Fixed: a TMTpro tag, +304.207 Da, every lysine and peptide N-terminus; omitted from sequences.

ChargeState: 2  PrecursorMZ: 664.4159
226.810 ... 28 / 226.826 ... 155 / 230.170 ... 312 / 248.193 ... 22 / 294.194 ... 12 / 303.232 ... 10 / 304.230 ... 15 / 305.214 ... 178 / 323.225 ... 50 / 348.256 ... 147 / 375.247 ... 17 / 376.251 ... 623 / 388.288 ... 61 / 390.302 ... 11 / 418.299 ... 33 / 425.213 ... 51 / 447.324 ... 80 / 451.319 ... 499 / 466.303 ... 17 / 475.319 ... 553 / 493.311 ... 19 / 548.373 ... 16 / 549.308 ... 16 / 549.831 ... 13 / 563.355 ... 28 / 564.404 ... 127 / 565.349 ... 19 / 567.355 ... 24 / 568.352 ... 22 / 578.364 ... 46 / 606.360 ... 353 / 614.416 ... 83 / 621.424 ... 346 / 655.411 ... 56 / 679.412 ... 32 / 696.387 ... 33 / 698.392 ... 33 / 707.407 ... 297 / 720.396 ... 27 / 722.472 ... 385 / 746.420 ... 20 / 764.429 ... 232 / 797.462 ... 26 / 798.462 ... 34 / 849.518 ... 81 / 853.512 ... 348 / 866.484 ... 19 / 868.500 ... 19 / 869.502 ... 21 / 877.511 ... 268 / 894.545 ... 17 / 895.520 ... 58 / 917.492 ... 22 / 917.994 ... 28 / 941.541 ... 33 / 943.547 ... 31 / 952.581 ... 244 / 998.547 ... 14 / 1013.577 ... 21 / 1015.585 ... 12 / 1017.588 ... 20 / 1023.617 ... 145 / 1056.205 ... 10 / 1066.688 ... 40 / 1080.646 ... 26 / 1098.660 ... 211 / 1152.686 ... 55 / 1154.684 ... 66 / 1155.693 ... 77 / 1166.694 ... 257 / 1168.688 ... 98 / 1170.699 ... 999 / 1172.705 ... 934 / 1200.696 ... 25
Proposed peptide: AVMTGLK - 0.99
Calculated mass: 1326.8190 Da; Measured neutral mass: 1326.817 Da; Order taken from the database: none
What each peak is: 305.214 whole tag, 348.256 a1, 376.251 b1, 447.324 a2, 451.319 y1, 475.319 b2, 564.404 y2, 578.364 a3, 606.360 b3, 621.424 y3, 655.411 parent-H2O^2+, 679.412 a4, 707.407 b4, 722.472 y4, 746.420 b5-H2O, 764.429 b5, 849.518 a6, 853.512 y5, 877.511 b6, 952.581 y6

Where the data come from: Proteolysis: trypsin. Tandem mass spectra were obtained on Orbitrap Fusion Lumos.